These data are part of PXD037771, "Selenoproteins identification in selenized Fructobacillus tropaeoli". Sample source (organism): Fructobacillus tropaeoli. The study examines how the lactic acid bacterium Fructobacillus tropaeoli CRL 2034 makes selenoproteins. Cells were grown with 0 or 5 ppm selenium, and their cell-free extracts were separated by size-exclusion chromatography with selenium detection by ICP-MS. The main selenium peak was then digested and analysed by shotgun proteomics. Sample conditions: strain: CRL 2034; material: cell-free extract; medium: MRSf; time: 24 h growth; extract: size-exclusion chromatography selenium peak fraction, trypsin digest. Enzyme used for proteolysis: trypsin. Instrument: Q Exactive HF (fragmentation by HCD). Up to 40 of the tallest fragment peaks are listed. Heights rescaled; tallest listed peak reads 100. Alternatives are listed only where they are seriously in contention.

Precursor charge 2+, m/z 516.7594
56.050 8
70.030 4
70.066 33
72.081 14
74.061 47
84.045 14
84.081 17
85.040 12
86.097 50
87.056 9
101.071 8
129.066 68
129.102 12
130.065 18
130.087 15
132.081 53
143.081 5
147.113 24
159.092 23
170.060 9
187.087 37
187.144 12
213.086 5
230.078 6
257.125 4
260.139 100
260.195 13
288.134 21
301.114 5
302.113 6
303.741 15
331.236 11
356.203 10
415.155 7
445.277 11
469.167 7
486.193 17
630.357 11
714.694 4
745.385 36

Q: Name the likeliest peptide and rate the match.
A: TWDNANALK - firm

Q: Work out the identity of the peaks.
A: a1 74.061, imm K-NH3 84.081, imm L/I 86.097, imm N 87.056, y1-H2O 129.102, y1-NH3 130.087, y1 147.113, imm W 159.092, internal DN 230.078, internal ANA 257.125, a2 260.139, y2 260.195, b2 288.134, internal DNA 301.114, internal WD 302.113, y3 331.236, internal DNAN 415.155, y4 445.277, y6 630.357, y7 745.385

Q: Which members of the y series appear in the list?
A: y1, y2, y3, y4, y6 and y7.

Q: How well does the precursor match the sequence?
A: The deviation from the calculated m/z of 516.7591 is +0.6 ppm.